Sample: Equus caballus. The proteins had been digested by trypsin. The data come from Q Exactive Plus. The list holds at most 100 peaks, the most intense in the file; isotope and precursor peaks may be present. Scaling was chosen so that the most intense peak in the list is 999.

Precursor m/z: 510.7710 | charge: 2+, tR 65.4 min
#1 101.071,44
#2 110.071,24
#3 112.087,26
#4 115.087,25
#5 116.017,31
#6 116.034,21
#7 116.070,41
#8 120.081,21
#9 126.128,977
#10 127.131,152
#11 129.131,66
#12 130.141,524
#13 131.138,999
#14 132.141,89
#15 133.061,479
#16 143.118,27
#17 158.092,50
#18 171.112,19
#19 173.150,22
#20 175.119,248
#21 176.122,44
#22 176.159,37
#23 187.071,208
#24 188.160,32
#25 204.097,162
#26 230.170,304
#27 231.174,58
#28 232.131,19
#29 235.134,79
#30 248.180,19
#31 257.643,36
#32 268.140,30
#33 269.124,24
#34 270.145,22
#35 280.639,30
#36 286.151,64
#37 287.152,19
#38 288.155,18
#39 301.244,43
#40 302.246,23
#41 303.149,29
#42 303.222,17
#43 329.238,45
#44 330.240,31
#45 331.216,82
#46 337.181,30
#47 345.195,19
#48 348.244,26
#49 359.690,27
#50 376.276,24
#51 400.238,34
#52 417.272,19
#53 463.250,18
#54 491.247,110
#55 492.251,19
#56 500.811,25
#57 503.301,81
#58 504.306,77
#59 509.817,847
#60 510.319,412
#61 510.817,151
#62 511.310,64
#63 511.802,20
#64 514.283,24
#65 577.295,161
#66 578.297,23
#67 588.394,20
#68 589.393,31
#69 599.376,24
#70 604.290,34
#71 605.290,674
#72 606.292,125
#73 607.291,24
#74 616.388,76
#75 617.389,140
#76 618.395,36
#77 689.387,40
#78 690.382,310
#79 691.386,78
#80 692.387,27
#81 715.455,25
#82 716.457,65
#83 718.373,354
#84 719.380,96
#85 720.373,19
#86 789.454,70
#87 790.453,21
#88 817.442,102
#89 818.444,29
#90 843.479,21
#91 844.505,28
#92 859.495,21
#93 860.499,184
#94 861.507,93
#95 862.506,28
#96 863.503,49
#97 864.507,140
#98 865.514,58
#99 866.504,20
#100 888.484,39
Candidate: (+229.16)-TC(+57.02)NLVAN 98%
Mods: a TMT 6/10/11-plex tag on the N-terminus and carbamidomethylation on C2
Formula: C39[13C]4H74N11[15N]O14S
Calculated mass: 1019.5273 Da
Backbone bonds with an ion: 6 of 6
From protein: Polymeric immunoglobulin receptor (PIGR, A0A9L0T780)
Protein positions: 379-385
Taxon: Equus caballus
Order not shown by the fragments: none
Peak labels: 116.034: y1-NH3, 126.128: reporter ion, 127.131: reporter ion, 129.131: reporter ion, 130.141: reporter ion, 131.138: reporter ion, 132.141: reporter ion isotope, 133.061: y1, 143.118: internal-VA-CO, 171.112: internal-VA, 187.071: y2-NH3, 204.097: y2, 230.170: intact tag, 231.174: intact tag isotope, 303.222: a1, 331.216: b1, 463.250: a2, 491.247: b2, 492.251: b2 isotope, 577.295: a3, 578.297: a3 isotope, 605.290: b3, 606.292: b3 isotope, 607.291: b3 2nd isotope, 690.382: a4, 691.386: a4 isotope, 692.387: a4 2nd isotope, 718.373: b4, 719.380: b4 isotope, 817.442: b5, 818.444: b5 isotope, 888.484: b6